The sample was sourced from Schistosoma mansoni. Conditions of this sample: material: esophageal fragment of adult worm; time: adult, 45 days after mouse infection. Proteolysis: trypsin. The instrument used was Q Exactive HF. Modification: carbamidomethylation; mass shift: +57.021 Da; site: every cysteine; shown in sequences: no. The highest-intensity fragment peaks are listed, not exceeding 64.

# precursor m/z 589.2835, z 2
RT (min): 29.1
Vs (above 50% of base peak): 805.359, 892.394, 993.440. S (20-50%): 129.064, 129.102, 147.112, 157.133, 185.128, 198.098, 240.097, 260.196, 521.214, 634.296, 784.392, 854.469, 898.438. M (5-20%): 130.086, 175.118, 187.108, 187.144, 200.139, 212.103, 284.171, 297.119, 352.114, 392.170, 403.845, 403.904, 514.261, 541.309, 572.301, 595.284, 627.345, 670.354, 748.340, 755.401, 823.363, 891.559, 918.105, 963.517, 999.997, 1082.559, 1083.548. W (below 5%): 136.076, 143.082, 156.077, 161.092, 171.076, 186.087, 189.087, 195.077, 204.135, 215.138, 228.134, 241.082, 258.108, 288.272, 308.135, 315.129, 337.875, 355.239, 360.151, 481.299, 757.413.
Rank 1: ALTSGNIECGR, secure, 99%
PTMs: only the fixed ones; Error: -2.8 ppm; Bond coverage: 8 of 10; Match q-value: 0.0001; Order not fixed by the main ion series: A1-L2, C9-G10
Explained peaks:
mz,ion
157.133,a2
161.092,int(TS-CO)
171.076,int(TS-H2O)
175.118,y1
185.128,b2
187.144,int(LT-CO)
189.087,int(TS)
200.139,int(NI-CO)
215.138,int(LT)
228.134,int(NI)
360.151,int(TSGN)
392.170,y3
521.214,y4
634.296,y5
748.340,y6
805.359,y7
892.394,y8
993.440,y9
Another precursor seems to contribute: LREAAENNLQITEHK (3+), giving y1 147.112, y2 284.171, y4 514.261, b5 541.309, y5 627.345, b6 670.354, y6 755.401, b7 784.392, b8 898.438